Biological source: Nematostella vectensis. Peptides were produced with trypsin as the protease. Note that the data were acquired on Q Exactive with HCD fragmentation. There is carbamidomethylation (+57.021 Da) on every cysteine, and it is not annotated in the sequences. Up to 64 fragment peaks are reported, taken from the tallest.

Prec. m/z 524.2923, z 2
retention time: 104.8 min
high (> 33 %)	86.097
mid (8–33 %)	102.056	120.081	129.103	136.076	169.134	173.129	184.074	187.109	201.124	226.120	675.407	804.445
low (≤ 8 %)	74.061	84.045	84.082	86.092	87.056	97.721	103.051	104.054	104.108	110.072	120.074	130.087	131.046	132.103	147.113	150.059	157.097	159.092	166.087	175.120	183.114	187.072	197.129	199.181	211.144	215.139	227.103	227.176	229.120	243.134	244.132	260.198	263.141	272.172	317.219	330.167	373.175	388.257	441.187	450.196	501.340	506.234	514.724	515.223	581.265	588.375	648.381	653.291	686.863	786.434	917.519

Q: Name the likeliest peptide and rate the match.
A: (carb)-SLESSIAGLK 90%

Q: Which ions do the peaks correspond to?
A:
immonium E-H2O	84.045
immonium K-NH3	84.082
immonium L/I	86.097
immonium E	102.056
a1	103.051
y1-H2O	129.103
y1-NH3	130.087
b1	131.046
y1	147.113
SI-CO internal	173.129
SI-H2O internal	183.114
SI internal	201.124
LE-CO internal	215.139
b2-H2O	226.120
LE internal	243.134
b2	244.132
y2	260.198
y3	317.219
LES internal	330.167
b3	373.175
y4	388.257
y5	501.340
y6	588.375
y7	675.407
y8-H2O	786.434
y8	804.445